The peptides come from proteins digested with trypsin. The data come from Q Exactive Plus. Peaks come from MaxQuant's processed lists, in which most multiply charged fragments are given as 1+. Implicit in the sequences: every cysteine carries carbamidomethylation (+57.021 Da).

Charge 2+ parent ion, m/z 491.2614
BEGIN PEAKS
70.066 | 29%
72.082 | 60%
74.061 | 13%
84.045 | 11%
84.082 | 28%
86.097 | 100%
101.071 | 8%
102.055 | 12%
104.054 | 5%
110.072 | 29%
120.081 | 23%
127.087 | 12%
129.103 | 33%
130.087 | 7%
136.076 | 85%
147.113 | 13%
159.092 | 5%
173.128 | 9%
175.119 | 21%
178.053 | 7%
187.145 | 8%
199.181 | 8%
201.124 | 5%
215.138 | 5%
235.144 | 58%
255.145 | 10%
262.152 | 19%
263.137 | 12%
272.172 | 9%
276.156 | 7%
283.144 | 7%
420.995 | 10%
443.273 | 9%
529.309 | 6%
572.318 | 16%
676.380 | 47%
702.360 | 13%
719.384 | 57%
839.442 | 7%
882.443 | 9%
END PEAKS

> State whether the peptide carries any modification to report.
Yes, it has carbamylation on K5.

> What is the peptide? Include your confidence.
VYFEK(+43.01)PR - 90%

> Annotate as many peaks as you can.
P immonium (70.066), V immonium (72.082), E-H2O immonium (84.045), E immonium (102.055), F immonium (120.081), Y immonium (136.076), y1 (175.119), a2 (235.144), y2-NH3 (255.145), b2 (263.137), y2 (272.172), y3 (443.273), y4 (572.318), y5-NH3 (702.360), y5 (719.384), y6 (882.443)

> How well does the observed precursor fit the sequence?
The calculated m/z comes out at 491.2613, for an error of +0.3 ppm.

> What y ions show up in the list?
y1, y2, y3, y4, y5 and y6.

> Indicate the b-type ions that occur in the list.
b2.

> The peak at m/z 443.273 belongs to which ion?
m/z 443.273 is assigned as y3, that is, the last 3 residues (KPR), charge 1+.